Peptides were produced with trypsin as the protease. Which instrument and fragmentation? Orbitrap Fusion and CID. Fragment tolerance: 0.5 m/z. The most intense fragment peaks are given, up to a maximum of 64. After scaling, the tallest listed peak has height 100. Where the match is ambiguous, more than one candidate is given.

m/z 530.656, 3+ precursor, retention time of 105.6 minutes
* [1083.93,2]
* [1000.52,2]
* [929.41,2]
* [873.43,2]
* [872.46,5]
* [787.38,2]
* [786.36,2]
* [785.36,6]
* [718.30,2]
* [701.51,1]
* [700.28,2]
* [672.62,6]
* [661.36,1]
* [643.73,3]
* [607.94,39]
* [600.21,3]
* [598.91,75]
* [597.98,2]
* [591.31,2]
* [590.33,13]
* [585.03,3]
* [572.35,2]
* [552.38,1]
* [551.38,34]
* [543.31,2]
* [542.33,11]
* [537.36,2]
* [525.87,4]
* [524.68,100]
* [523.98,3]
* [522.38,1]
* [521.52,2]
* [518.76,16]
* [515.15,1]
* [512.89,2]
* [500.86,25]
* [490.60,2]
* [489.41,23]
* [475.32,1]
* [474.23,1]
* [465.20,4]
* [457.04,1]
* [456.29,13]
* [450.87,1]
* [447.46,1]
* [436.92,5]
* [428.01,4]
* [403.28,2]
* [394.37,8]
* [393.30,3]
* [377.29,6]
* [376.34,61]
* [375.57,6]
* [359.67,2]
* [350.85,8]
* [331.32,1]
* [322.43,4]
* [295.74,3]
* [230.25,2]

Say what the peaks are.
376.34 [y1]; 489.41 [y2]; 590.33 [y3]; 295.74 [y3²⁺]; 403.28 [y6²⁺]; 785.36 [b5]; 393.30 [b5²⁺]; 872.46 [b6]; 436.92 [b6²⁺]; 929.41 [b7]; 465.20 [b7²⁺]; 500.86 [b8²⁺]; 551.38 [b9²⁺]; 607.94 [b10²⁺]; 350.85 [y5-H2O²⁺]; 394.37 [y6-H2O²⁺]; 456.29 [b7-H2O²⁺]; 542.33 [b9-H2O²⁺]; 598.91 [b10-H2O²⁺]; 377.29 [y1 iso1]; 490.60 [y2 iso1]; 591.31 [y3 iso1]; 786.36 [b5 iso1]; 873.43 [b6 iso1]

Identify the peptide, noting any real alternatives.
1. (tmt)-VVDELSGATLK(tmt) | confident

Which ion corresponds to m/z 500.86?
Peak m/z 500.86 -> b8²⁺: the first 8 residues (VVDELSGA), charge 2+.